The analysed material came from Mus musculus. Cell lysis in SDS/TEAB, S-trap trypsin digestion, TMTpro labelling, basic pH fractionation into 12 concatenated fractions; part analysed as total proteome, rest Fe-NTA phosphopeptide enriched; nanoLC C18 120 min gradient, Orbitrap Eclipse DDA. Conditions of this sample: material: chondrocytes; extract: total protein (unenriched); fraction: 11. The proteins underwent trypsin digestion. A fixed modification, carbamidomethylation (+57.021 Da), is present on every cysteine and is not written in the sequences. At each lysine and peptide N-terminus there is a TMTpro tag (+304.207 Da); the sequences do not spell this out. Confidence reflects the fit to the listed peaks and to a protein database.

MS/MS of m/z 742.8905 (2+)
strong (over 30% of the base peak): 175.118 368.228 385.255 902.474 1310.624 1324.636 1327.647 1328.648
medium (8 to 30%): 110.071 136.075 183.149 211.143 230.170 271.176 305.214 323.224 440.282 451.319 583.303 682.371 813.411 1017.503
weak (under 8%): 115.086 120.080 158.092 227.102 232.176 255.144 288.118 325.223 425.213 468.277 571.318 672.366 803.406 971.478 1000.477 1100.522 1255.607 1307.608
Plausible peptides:
1. YDVMTGEPIR, 0.99
Chemical formula: C59[13C]7H106N14[15N]2O20S | Matched intensity: 56% | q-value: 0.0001 | Protein match: Long-chain fatty acid transport protein 3 (Slc27a3, O88561) | Position in protein: 446-455 | Organism: Mus musculus | Precursor neutral mass: 1483.766 Da | Order not shown by the fragments: P8-I9
Fragment assignments: 136.075 Y immonium, 158.092 y1-NH3, 175.118 y1, 183.149 int(PI-CO), 211.143 int(PI), 227.102 int(EP), 271.176 y2-NH3, 288.118 int(TGE), 305.214 intact tag, 368.228 y3-NH3, 385.255 y3, 440.282 a1, 468.277 b1, 571.318 y5, 583.303 b2, 672.366 y6, 682.371 b3, 803.406 y7, 813.411 b4, 902.474 y8, 971.478 b6, 1000.477 y9-NH3, 1017.503 y9, 1100.522 b7